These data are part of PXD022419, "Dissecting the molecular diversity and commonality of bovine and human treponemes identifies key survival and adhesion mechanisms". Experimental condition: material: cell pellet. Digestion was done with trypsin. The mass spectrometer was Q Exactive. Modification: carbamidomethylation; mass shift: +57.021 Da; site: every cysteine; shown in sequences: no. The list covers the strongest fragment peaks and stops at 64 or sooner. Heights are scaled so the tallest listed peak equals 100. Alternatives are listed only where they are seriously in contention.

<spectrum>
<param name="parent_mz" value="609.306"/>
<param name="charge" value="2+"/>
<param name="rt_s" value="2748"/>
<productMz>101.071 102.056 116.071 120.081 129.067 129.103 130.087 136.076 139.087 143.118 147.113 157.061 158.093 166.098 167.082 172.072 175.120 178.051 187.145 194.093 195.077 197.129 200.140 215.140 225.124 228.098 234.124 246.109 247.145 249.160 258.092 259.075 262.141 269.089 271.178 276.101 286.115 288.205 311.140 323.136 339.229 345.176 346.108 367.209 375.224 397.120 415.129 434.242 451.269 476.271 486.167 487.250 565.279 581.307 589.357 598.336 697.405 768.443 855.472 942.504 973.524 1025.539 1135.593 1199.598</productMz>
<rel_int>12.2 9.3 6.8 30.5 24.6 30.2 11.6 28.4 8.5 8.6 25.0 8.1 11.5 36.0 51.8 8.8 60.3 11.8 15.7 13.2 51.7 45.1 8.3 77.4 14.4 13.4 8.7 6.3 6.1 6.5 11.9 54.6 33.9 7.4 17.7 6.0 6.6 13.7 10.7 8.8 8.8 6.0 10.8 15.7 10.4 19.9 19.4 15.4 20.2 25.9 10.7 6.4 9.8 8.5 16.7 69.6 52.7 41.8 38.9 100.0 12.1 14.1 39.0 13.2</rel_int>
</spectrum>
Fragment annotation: 101.071 is a1; 120.081 is imm(F); 136.076 is imm(Y); 158.093 is y1-NH3; 175.120 is y1; 228.098 is int. SSA-H2O; 246.109 is int. SSA; 247.145 is int. VF; 258.092 is b2-H2O; 259.075 is b2-NH3; 271.178 is y2-NH3; 276.101 is b2; 288.205 is y2; 311.140 is int. FY; 345.176 is int. SSAV; 346.108 is b3-NH3; 434.242 is y3-NH3; 451.269 is y3; 581.307 is y4-NH3; 598.336 is y4; 697.405 is y5; 768.443 is y6; 855.472 is y7; 942.504 is y8; 1025.539 is y9-CH4SO
Shortlist:
  QM[Oxidation]SSAVFYLR (prob. 0.99)
Chemical formula: C54H84N14O16S
Theoretical neutral mass: 1216.5910 Da
Intensity explained: 47%
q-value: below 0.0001
Protein: Sulfide dehydrogenase subunit beta (sudB, A0A0B7GTU7)
Observed mass: 1216.597 Da
Order taken from the database: Q1-M2